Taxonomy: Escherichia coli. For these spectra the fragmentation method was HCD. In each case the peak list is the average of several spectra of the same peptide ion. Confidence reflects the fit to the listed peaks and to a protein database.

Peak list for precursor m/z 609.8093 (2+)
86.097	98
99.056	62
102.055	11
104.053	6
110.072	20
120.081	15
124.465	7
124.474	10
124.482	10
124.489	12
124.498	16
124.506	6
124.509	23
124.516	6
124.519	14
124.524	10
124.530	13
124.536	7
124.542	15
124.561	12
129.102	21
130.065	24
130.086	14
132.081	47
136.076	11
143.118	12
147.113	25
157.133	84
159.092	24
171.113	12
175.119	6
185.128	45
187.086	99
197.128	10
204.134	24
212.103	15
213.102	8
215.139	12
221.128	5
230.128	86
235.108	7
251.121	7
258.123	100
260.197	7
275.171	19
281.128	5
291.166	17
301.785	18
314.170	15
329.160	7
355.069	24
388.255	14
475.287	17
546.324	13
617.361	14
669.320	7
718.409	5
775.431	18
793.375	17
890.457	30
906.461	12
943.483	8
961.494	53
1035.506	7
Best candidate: AWADGTAASLAGK - 99%
Mods: none | Chemical formula: C53H83N15O18 | Explained intensity: 51% | Backbone bonds with an ion: 11 of 12
Annotation: L/I immonium = 86.097 | y1-H2O = 129.102 | y1-NH3 = 130.086 | y1 = 147.113 | internal-LA-CO = 157.133 | W immonium = 159.092 | internal-LA = 185.128 | y2 = 204.134 | a2 = 230.128 | b2 = 258.123 | y3 = 275.171 | b3 = 329.160 | y4 = 388.255 | y5 = 475.287 | y6 = 546.324 | y7 = 617.361 | y8 = 718.409 | y9 = 775.431 | y10 = 890.457 | y11-H2O = 943.483 | y11 = 961.494